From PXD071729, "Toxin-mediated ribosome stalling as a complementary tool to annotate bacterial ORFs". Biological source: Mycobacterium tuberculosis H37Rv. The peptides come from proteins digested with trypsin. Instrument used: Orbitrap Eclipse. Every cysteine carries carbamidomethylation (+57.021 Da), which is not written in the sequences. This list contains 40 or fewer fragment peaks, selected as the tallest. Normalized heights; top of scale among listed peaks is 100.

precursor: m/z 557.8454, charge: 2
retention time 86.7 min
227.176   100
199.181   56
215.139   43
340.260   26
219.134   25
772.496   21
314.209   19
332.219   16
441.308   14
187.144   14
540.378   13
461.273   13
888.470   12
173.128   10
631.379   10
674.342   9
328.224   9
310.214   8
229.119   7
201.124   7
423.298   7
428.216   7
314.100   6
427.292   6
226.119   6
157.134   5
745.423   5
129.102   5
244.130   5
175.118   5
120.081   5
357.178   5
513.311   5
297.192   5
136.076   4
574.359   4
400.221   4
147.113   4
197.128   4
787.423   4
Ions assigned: y1-H2O = 129.102, y1 = 147.113, a2 = 187.144, b2-H2O = 197.128, b2 = 215.139, b3-H2O = 310.214, b3 = 328.224, b5 = 513.311
Top candidate: TLINATQLLK (prob. 30%) or AATVSALQILK (prob. 25%) or another sequence or form (prob. 45%)
Precursor neutral mass: 1113.676 Da
Probable co-eluting peptide: LLTLGWQQR/2 at m/z 557.82, with y1 = 175.118, b2 = 227.176, b4 = 441.308, y5 = 674.342, y6 = 787.423, y7 = 888.470